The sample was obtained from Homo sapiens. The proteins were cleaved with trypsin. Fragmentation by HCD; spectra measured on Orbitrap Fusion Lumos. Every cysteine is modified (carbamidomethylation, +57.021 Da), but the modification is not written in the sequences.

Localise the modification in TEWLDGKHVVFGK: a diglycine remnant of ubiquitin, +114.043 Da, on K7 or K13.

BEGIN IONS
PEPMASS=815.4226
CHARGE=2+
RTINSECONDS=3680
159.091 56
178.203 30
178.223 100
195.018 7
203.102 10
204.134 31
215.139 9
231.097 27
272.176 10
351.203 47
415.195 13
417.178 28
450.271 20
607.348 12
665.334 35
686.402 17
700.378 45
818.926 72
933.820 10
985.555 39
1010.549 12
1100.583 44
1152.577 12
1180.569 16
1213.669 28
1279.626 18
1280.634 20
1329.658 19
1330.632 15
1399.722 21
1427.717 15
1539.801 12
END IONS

K7 bears the modification, and the peptide is TEWLDGK(+114.04)HVVFGK. K7 accounts for y2 at 204.134, y3 at 351.203 and y4 at 450.271, which K13 cannot do.

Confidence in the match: confident
Annotation:
159.091 → imm W
351.203 → y3
700.378 → y11(2+)
1100.583 → y9
985.555 → y8
204.134 → y2
417.178 → b3
1213.669 → y10
231.097 → b2
1280.634 → b10+i
450.271 → y4
1279.626 → b10
686.402 → y6
1180.569 → b9
415.195 → int WLD
607.348 → y10(2+)
1152.577 → a9
203.102 → a2